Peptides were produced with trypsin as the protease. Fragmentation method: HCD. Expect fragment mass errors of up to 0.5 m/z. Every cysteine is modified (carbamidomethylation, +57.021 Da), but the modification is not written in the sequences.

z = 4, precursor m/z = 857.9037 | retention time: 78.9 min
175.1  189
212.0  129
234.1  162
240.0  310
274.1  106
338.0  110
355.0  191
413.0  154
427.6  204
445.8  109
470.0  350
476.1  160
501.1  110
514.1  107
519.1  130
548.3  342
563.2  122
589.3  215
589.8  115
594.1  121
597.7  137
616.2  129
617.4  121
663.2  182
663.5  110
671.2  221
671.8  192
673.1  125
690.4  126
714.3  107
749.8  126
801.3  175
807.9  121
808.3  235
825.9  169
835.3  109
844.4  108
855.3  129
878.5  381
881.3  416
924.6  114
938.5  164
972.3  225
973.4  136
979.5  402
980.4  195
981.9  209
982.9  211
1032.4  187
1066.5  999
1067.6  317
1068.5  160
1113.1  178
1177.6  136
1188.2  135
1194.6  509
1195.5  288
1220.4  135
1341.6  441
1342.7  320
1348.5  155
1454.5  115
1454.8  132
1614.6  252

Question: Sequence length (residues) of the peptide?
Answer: Its length is 29 residues.

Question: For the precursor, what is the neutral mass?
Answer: Mass (neutral) 3427.586 Da, computed as (m/z − 1.00728) × 4.

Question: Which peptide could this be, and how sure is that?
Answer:
1. QQDDFGKAVTDCTSNFCLFQSTSKDLLFR: 0.99

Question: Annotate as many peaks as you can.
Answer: y1 175.1 | b2-NH3 240.0 | b3-NH3 355.0 | b8 2+ 445.8 | b4-NH3 470.0 | y4 548.3 | b5-H2O 616.2 | a6 or y5 663.2 | b7-H2O 801.3 | y13 2+ 807.9 | y7 878.5 | y14 2+ 881.3 | y15 2+ 938.5 | b9-NH3 972.3 | b9-NH3 isotope 973.4 | y8 979.5 | y8 isotope 980.4 | y16 2+ 981.9 | y17 2+ 1032.4 | y9 1066.5 | y9 isotope 1067.6 | y10 1194.6 | y10 isotope 1195.5 | y20 2+ 1220.4 | y11 1341.6 | y11 isotope 1342.7 | b12-NH3 1348.5 | y12 1454.8 | y13 1614.6

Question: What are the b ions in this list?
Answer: b8.

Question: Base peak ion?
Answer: The annotation at m/z 1066.5 is y9, which stands for the last 9 residues (STSKDLLFR), charge 1+.

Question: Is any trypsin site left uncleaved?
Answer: It contains 2, located after K7 and K24.

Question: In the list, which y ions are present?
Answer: y1, y4, y7, y8, y9, y10, y11, y12, y13, y14, y15, y16, y17 and y20.